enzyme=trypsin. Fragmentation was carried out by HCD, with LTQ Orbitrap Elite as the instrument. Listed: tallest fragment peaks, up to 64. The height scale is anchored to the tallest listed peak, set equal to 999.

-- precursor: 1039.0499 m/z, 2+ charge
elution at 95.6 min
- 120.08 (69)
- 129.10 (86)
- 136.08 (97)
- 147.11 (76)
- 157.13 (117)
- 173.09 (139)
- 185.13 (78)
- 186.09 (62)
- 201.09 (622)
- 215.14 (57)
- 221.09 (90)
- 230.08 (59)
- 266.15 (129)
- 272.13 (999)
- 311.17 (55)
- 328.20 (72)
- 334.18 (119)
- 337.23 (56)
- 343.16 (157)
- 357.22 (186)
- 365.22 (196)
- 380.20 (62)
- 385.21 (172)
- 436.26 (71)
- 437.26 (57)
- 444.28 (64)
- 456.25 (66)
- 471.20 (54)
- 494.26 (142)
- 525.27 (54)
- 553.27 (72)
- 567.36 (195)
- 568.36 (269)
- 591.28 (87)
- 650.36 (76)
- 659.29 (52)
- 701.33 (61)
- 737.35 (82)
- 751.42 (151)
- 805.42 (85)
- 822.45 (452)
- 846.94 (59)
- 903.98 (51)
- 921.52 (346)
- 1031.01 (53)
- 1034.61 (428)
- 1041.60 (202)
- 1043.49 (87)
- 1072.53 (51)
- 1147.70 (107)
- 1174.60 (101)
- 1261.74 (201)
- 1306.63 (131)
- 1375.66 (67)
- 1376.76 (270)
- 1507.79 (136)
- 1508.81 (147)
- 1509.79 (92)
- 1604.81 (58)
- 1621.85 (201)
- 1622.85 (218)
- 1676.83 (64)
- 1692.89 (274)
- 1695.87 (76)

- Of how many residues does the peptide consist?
  19 residues long.

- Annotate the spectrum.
    147.11 y1 +K
  494.26 y4 +PSY
  650.36 y5 +R
  751.42 y6 +T
  822.45 y7 +A
  921.52 y8 +V
  1034.61 y9 +I
  1147.70 y10 +I
  1261.74 y11 +N
  1376.76 y12 +D
  1507.79 y13 +M
  1621.85 y14 +N
  1692.89 y15 +A
  846.94 y15++
  201.09 b2 +AE
  272.13 b3 +A
  385.21 b4 +I
  456.25 b5 +A
  701.33 b7 +NM
  1043.49 b10 +DNI
  129.10 y1-H2O
  1604.81 y14-NH3
  553.27 b6-NH3
  173.09 a2
  357.22 a4
  157.13 internal AI-CO
  185.13 internal AI
  186.09 internal AN
  230.08 internal DN
  343.16 internal DNI
  136.08 Imm-Y
  1622.85 y14 iso1

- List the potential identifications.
  AEAIANMDNIIVATRPSYK (confidence 99%)

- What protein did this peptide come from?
  Mitochondrial 54S ribosomal protein YmL25 (CAALFM_CR10830CA, A0A1D8PUC5), residues 126 to 144.

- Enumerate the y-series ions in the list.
  y1, y4, y5, y6, y7, y8, y9, y10, y11, y12, y13, y14 and y15.